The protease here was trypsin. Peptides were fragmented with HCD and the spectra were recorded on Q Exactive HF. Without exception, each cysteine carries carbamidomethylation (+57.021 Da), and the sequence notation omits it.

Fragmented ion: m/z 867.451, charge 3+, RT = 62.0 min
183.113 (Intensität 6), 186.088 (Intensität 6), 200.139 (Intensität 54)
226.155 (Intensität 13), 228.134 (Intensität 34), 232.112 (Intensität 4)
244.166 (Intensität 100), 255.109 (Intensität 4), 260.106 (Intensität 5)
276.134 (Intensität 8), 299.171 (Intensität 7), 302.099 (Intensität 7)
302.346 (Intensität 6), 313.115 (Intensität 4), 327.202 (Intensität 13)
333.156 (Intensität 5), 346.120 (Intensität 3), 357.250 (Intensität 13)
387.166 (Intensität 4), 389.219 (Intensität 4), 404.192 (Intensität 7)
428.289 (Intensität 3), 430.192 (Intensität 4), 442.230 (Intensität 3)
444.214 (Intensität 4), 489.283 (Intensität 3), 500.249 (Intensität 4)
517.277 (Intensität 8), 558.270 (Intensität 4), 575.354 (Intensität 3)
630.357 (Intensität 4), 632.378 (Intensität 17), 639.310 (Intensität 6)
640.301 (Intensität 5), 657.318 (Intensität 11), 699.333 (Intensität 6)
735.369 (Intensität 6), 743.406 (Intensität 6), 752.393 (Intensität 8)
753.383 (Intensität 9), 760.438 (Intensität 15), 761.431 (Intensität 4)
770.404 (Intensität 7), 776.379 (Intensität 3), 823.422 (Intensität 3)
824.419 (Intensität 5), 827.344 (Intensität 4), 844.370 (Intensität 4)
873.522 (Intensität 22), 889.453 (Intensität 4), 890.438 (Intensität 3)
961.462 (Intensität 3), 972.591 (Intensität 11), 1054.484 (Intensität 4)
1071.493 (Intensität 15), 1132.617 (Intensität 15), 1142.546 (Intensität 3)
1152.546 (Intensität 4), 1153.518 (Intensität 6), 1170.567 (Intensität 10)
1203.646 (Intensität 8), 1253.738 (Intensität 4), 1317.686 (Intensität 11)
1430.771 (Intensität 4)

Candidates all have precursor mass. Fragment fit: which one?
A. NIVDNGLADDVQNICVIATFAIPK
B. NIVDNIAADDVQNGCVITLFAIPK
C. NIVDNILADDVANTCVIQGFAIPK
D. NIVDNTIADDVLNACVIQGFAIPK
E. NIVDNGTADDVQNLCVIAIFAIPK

It is D, NIVDNTIADDVLNACVIQGFAIPK.

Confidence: 99%
Assignments:
m/z 186.088: NA internal
m/z 200.139: a2+
m/z 226.155: y2-H2O+
m/z 228.134: b2+
m/z 232.112: CV-CO internal
m/z 244.166: y2+
m/z 260.106: CV internal
m/z 276.134: GFA internal
m/z 299.171: LNA internal
m/z 302.099: ADD internal
m/z 327.202: b3+
m/z 333.156: QGF internal
m/z 346.120: NAC internal
m/z 357.250: y3+
m/z 389.219: GFAI internal
m/z 404.192: QGFA internal
m/z 428.289: y4+
m/z 430.192: VDNT internal
m/z 442.230: b4+
m/z 575.354: y5+
m/z 632.378: y6+
m/z 639.310: b6-H2O+
m/z 640.301: b6-NH3+
m/z 657.318: b6+
m/z 743.406: y7-NH3+
m/z 752.393: b7-H2O+
m/z 753.383: b7-NH3+
m/z 760.438: y7+
m/z 770.404: b7+
m/z 823.422: b8-H2O+
m/z 824.419: b8-NH3+
m/z 873.522: y8+
m/z 972.591: y9+
m/z 1071.493: b10+
m/z 1132.617: y10+
m/z 1152.546: b11-H2O+
m/z 1170.567: b11+
m/z 1203.646: y11+
m/z 1317.686: y12+
m/z 1430.771: y13+